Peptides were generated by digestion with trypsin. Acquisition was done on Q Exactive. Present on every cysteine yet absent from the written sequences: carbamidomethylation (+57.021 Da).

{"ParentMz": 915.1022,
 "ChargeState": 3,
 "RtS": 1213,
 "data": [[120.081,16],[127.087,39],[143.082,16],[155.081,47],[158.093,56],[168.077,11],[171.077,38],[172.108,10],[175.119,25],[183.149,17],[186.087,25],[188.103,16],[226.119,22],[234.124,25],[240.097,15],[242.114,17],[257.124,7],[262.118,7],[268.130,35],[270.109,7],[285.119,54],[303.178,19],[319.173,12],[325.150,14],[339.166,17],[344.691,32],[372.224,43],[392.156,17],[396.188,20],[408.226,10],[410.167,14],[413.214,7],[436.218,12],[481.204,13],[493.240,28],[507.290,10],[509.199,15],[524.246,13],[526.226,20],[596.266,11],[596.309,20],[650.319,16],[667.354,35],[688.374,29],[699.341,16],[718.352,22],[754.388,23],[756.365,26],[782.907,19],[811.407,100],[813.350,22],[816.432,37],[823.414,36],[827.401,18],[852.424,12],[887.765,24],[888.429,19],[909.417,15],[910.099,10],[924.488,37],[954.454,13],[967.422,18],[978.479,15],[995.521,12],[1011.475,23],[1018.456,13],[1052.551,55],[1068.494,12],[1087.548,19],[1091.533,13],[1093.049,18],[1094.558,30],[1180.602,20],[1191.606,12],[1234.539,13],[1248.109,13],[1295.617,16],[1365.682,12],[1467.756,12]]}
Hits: {"QGPSGSSGERGPPGPM[Oxidation]GPPGIAGPPGESGR": "fairly confident, 85%"}
Precursor error: +2.5 ppm
Backbone bonds with an ion: 8 of 29
Neutral mass: 2742.285 Da
Stretches of unproven order: Q1-G2, P3-G17, P19-I21, P24-E27, S28-G29
Annotation:
* 175.119 = y1
* 319.173 = y3
* 699.341 = y7
* 756.365 = y8
* 827.401 = y9
* 1094.558 = y12
* 1191.606 = y13
* 596.309 = y13^2
* 186.087 = b2
* 168.077 = b2-H2O
* 410.167 = b5-NH3
* 1234.539 = b14-NH3
* 158.093 = a2
* 909.417 = precursor-NH3^3